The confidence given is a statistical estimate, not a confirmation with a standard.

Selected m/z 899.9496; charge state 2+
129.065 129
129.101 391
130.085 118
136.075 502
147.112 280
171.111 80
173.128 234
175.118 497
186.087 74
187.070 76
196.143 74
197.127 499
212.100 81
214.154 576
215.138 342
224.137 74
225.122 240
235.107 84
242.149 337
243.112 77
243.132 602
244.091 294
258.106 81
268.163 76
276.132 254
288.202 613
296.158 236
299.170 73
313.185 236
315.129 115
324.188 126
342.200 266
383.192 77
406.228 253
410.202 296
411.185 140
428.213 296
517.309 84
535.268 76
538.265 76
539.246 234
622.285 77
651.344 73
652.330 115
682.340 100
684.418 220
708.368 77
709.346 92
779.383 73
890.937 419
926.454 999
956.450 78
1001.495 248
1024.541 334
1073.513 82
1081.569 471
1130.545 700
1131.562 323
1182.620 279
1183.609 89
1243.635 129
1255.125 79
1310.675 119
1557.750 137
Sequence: QLADQLGFPFFETSAK
Probability: 90%
Close rivals: none
Matched intensity: 52% | Bond coverage: 11 of 15 | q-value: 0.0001 | Source protein: Ras-related protein Rab-3 (TRIADDRAFT_29154, B3S4Y9) | Neutral mass: 1797.885 Da
Fragment matches:
ion	m/z
y1-H2O	129.101
y1-NH3	130.085
y1	147.112
int LG	171.111
int AD	187.070
a2	214.154
b2-H2O	224.137
b2-NH3	225.122
b2	242.149
int DQ	244.091
b3-NH3	296.158
int QLG	299.170
b3	313.185
int ADQ	315.129
y4	406.228
b4-H2O	410.202
b4-NH3	411.185
b4	428.213
y5	535.268
b5-H2O	538.265
b5-NH3	539.246
int PFFET	622.285
b6-H2O	651.344
b6-NH3	652.330
y6	682.340
b7-H2O	708.368
b7-NH3	709.346
y14^2	779.383
precursor-H2O^2	890.937
y8	926.454
y9	1073.513
y10	1130.545
y11	1243.635
y14	1557.750

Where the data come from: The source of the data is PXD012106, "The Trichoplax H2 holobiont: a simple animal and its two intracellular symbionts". Sample: Trichoplax sp. H2. Recorded for this sample: material: whole animals. Proteolysis was carried out with trypsin. The fragmentation method was HCD, and the measurements were made on Q Exactive.